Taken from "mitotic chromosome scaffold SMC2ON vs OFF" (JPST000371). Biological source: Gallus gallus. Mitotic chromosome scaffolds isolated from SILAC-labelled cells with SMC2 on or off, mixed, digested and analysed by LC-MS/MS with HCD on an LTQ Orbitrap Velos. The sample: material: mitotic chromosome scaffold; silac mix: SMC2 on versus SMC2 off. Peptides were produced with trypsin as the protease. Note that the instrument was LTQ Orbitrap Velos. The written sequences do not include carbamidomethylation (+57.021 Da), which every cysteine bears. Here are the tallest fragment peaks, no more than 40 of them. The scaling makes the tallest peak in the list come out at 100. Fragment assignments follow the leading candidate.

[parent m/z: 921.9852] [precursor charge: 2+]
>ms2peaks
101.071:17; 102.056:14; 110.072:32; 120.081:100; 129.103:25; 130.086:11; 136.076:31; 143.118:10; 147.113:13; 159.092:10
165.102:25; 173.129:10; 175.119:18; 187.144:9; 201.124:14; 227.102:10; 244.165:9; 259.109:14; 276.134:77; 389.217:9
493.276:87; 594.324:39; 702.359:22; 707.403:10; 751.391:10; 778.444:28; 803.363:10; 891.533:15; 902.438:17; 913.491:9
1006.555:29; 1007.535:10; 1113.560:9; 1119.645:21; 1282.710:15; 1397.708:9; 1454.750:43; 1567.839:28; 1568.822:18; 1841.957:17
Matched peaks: 493.276 (y4); 594.324 (y5); 707.403 (y6); 778.444 (y7); 891.533 (y8); 1006.555 (y9); 1119.645 (y10); 1282.710 (y11); 1454.750 (y13); 1567.839 (y14); 276.134 (b2); 389.217 (b3); 259.109 (b2-NH3); 101.071 (immonium Q); 120.081 (immonium F); 136.076 (immonium Y)
Call: FQIGDYLDIAITPPNR[Label:13C(6)15N(4)] - very high, 99%
Modifications: a heavy SILAC label on R16
Elemental formula: C78[13C]6H129N17[15N]4O25
Calculated mass: 1841.9551 Da
Bonds covered: 10 of 15
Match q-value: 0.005
Protein match: Histone deacetylase complex subunit SAP18 (chSAP18, Q90ZH5)
Location: 127-142
Measured neutral mass: 1841.956 Da
Residues whose order the peaks leave open: F1-Q2, G4-D5, P13-R16